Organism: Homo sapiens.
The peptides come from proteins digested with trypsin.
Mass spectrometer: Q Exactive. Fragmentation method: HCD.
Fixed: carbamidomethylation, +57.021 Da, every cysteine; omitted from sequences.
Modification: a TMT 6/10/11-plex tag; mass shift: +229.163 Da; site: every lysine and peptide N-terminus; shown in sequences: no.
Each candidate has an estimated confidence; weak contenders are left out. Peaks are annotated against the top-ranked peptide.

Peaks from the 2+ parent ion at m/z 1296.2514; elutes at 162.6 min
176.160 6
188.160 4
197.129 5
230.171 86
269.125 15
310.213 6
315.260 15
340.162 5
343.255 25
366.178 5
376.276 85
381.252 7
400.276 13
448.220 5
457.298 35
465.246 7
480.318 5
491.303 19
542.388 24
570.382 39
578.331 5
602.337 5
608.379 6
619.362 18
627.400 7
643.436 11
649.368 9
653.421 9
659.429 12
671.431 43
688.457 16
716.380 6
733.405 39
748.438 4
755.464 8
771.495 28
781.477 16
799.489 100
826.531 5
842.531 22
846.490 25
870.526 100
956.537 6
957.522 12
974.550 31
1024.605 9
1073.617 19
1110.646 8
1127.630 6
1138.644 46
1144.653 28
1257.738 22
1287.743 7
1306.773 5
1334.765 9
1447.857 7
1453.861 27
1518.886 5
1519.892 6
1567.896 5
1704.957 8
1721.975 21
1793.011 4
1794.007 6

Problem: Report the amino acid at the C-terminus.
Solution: K = lysine.

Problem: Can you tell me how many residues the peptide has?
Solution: The peptide has 21 residues.

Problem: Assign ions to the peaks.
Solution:
376.28  y1
491.30  y2
619.36  y3
733.41  y4
846.49  y5
974.55  y6
1073.62  y7
1144.65  y8
1257.74  y9
1453.86  y11
1567.90  y12
1721.98  y14
1793.01  y15
343.26  b1
400.28  b2
457.30  b3
570.38  b4
671.43  b5
799.49  b6
870.53  b7
1024.61  b9
1138.64  b10
1334.77  b12
1447.86  b13
1518.89  b14
602.34  y3-NH3
716.38  y4-NH3
956.54  y6-H2O
957.52  y6-NH3
1127.63  y8-NH3
1704.96  y14-NH3
653.42  b5-H2O
781.48  b6-H2O
315.26  a1
542.39  a4
643.44  a5
771.50  a6
842.53  a7
1110.65  a10
1306.77  a12
1287.74  p-NH3^2
197.13  internal PV
269.13  internal PGN
310.21  internal PVL
340.16  internal APGN
366.18  internal PGNP
381.25  internal PVLA
465.25  internal PGNPV
480.32  internal PVLAV
578.33  internal PGNPVL
608.38  internal PVLAVQ
230.17  cleaved tag
1519.89  b14 iso1
1794.01  y15 iso1

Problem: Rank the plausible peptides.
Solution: LGGLTQAPGNPVLAVQINQDK (prob. 99%)

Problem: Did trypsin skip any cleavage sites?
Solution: Missed sites: 0.

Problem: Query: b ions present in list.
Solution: b1, b2, b3, b4, b5, b6, b7, b9, b10, b12, b13 and b14.

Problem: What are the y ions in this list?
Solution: y1, y2, y3, y4, y5, y6, y7, y8, y9, y11, y12, y14 and y15.